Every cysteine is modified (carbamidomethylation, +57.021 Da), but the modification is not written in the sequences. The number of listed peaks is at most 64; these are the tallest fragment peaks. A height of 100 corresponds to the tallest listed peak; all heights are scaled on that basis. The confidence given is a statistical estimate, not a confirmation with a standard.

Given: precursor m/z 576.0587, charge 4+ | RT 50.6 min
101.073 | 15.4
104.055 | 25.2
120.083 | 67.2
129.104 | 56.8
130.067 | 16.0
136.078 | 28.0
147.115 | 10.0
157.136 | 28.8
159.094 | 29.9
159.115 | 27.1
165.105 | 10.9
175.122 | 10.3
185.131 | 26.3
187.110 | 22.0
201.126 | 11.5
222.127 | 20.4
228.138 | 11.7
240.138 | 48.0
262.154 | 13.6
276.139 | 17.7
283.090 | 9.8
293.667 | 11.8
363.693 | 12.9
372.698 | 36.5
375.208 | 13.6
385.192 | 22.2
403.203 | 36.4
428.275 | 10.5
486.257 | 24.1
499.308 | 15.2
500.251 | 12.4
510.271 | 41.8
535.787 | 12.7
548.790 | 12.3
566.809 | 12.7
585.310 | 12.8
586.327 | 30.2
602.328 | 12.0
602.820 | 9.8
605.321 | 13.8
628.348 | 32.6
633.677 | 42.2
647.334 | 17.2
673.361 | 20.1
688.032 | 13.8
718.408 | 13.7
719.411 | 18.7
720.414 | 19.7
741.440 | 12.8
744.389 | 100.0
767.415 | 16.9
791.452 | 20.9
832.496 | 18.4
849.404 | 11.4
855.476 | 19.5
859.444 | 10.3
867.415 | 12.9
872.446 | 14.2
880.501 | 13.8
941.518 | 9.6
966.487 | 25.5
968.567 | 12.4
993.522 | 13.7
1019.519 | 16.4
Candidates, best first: {"(pyro)-QKYPDREVVAIFQPHTFSR": "secure, 99%"}
Theoretical neutral mass: 2300.1702 Da; Precursor error: +15.4 ppm; Organism: Brochothrix thermosphacta; Observed mass: 2300.206 Da; Order not fixed by the main ion series: Q1-K2, P4-V9, T16-F17
Identified fragments:
ion	m/z
y6	744.39
imm(F)	120.08
b2	240.14
y16^3+	633.68
y4	510.27
y6^2+	372.70
b3	403.20
internal AI-28	157.14
imm(Y)	136.08
internal AI	185.13
b3-18	385.19
b2-18	222.13
internal FQ	276.14
y5	647.33
y8	1019.52
imm(Q)	101.07
y7	872.45
y17^3+	688.03
y2	262.15
a3	375.21
y6-18^2+	363.69
b10^2+	585.31
y9^2+	566.81
internal DREV	500.25
y10^2+	602.33
y1	175.12

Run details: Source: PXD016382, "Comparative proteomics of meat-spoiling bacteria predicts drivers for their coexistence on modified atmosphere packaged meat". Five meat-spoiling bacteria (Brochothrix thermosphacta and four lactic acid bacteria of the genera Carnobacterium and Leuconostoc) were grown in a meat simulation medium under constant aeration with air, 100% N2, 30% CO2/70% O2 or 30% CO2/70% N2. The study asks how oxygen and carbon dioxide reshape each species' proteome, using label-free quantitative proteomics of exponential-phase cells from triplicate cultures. Recorded for this sample: material: bacterial cells; medium: meat simulation medium; time: exponential growth phase. Digestion: trypsin. Instrument and fragmentation method: Q Exactive HF-X, HCD.